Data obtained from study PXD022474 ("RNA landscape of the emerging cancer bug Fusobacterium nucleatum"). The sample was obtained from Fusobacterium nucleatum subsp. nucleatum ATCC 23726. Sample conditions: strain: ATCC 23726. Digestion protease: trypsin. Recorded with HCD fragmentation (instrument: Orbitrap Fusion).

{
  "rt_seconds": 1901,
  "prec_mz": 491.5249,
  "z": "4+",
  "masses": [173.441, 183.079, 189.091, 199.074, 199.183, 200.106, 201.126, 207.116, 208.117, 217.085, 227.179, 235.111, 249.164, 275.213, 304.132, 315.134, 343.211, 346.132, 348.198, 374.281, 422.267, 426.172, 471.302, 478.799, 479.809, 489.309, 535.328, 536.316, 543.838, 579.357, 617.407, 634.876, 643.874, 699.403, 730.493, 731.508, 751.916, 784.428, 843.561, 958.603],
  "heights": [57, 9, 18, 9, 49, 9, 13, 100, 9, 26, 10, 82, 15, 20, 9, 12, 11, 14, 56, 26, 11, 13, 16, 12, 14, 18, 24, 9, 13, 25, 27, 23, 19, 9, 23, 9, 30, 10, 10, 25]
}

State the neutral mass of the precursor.
The neutral mass is 1962.070 Da, from (m/z − 1.00728) × 4.

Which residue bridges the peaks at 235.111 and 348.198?
Between the peaks lies a gap of 113.087, matching leucine or isoleucine (L/I), for which the residue mass is 113.084.

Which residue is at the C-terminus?
K (lysine).

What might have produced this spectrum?
AYLISEEAQDLLKDVKK [confident]

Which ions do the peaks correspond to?
int(SE-CO) = 189.091, int(SE-H2O) = 199.074, int(LI-CO) = 199.183, int(AQ) = 200.106, int(IS) = 201.126, a2 = 207.116, a2 isotope = 208.117, int(SE) = 217.085, int(LI) = 227.179, b2 = 235.111, y2 = 275.213, int(AQD) = 315.134, int(SEE) = 346.132, b3 = 348.198, y3 = 374.281, y4-H2O = 471.302, y8++ = 479.809, y4 = 489.309, y9-NH3++ = 535.328, y9++ = 543.838, y10++ = 579.357, y5 = 617.407, y11-H2O++ = 634.876, y11++ = 643.874, y12-H2O++ = 699.403, y6 = 730.493, y13++ = 751.916, y8 = 958.603